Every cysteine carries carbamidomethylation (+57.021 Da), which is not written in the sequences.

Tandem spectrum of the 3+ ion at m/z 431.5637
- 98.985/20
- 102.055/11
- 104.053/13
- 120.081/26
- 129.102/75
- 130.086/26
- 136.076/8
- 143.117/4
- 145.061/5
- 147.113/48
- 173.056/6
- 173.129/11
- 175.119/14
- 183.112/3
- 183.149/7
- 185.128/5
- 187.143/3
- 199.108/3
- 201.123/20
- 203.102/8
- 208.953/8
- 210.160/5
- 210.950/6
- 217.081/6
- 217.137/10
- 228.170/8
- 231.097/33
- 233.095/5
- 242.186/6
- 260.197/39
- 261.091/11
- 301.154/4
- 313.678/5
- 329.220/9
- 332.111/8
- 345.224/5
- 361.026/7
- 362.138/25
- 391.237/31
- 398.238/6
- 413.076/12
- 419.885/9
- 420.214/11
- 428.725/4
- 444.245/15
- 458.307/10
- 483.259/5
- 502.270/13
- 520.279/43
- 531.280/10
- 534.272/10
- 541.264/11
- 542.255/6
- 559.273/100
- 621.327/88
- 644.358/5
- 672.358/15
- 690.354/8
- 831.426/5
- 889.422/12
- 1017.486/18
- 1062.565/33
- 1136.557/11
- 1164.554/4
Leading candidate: KVTDDLTEMLK, 99%
Molecular formula: C55H97N13O20S
Theoretical neutral mass: 1291.6694 Da
Precursor error: -0.1 ppm
Intensity explained: 70%
Protein's organism: Nematostella vectensis
Residues whose order the peaks leave open: K1-V2
Assignments:
y1: 147.11
y2: 260.20
y3: 391.24
y4: 520.28
y5: 621.33
b2: 228.17
b3: 329.22
b4: 444.25
b5: 559.27
b6: 672.36
y1-H2O: 129.10
y1-NH3: 130.09
y2-H2O: 242.19
y4-H2O: 502.27
y7-H2O: 831.43
b2-H2O: 210.16
b5-H2O: 541.26
a5: 531.28
a6: 644.36
int(VT-CO): 173.13
int(VT-H2O): 183.11
int(VT): 201.12
int(TE-CO): 203.10
int(TD): 217.08
int(TE): 231.10
int(EM-CO): 233.10
int(EM): 261.09
int(TDD): 332.11
int(TEM): 362.14
E immonium: 102.06
M immonium: 104.05

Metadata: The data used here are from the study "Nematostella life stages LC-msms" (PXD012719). Sampled organism(s): Nematostella vectensis. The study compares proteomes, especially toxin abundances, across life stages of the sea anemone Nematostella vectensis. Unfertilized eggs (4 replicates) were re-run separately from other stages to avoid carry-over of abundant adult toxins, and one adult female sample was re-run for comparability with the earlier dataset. Enzyme used for proteolysis: trypsin. The spectra were recorded on Q Exactive. Note that fragments of known charge are reported as if singly charged.